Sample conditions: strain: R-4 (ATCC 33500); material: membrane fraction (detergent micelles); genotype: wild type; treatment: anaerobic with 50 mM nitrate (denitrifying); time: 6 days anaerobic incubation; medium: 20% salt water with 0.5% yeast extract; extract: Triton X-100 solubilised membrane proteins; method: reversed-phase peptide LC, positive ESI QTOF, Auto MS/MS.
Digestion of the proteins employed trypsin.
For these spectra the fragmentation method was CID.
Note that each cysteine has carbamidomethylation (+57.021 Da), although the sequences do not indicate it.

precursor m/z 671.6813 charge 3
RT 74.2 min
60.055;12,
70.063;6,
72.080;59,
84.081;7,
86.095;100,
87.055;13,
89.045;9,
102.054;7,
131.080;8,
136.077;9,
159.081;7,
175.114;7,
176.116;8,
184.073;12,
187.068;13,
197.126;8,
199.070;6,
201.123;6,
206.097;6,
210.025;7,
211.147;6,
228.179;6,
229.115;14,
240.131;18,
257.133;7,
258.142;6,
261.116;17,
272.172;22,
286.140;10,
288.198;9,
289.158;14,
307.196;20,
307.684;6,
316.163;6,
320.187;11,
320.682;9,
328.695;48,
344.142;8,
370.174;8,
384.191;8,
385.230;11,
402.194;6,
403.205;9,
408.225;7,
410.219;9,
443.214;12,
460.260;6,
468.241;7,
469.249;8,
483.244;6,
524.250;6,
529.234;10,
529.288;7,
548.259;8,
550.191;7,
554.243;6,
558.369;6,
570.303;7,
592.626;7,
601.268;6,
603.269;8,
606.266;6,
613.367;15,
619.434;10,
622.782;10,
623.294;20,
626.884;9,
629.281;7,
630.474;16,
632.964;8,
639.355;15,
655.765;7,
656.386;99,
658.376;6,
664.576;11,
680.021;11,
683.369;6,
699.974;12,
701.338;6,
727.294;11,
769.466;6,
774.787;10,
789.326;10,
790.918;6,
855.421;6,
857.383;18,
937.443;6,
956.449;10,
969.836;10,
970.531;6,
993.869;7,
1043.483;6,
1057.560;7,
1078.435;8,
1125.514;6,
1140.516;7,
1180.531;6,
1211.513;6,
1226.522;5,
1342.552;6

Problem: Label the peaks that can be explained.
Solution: 86.095 is Imm-L/I; 656.386 is y(6); 72.080 is Imm-V; 328.695 is y(6)++; 857.383 is b(8); 639.355 is y(6)-NH3; 229.115 is int VE; 289.158 is y(3); 87.055 is Imm-N; 187.068 is b(2); 443.214 is int VEVD; 385.230 is y(7)++; 320.187 is y(6)-NH3++; 956.449 is b(9); 286.140 is b(3); 344.142 is int EVD; 197.126 is int PV; 102.054 is a(1); 529.288 is y(10)++; 1140.516 is b(11)-NH3; 570.303 is y(11)-NH3++; 1057.560 is y(10); 629.281 is b(6); 970.531 is y(9); 258.142 is a(3); 460.260 is y(4); 769.466 is y(7); 1043.483 is b(10); 70.063 is Imm-P; 201.123 is int SL; 402.194 is int SNSL; 790.918 is y(15)-H2O++; 1226.522 is b(12)-H2O

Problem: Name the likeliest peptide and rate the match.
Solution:
1. EGVEVDDIVSNSLPVK[Carbamyl]GGR (prob. 0.90)

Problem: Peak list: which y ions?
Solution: y3, y4, y6, y7, y9 and y10.

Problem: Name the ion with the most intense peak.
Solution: The peak at m/z 86.095 belongs to Imm-L/I, i.e. the immonium ion of leucine or isoleucine.

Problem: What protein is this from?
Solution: phosphoserine phosphatase (serB, I3R8R1), residues 109 to 127.

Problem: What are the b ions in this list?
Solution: b2, b3, b6, b8, b9 and b10.